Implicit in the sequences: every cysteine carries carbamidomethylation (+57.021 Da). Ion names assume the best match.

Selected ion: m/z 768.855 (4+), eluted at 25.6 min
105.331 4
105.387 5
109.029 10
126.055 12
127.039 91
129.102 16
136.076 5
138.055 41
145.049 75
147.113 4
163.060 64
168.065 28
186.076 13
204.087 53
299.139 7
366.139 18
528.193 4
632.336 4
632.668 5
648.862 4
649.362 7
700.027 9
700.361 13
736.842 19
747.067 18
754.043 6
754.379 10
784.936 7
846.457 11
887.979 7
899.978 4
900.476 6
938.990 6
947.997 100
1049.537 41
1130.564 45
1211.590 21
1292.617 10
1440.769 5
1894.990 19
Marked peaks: none made
Proposed sequence: no confident match

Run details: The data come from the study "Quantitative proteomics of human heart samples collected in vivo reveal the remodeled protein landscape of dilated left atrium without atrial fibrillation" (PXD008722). Organism: Homo sapiens. Conditions of this sample: material: right atrium biopsy; clinical group: mitral valve regurgitation; fraction: 6. The proteins were cleaved with trypsin. The mass spectrometer used was Q Exactive, with HCD as the fragmentation method.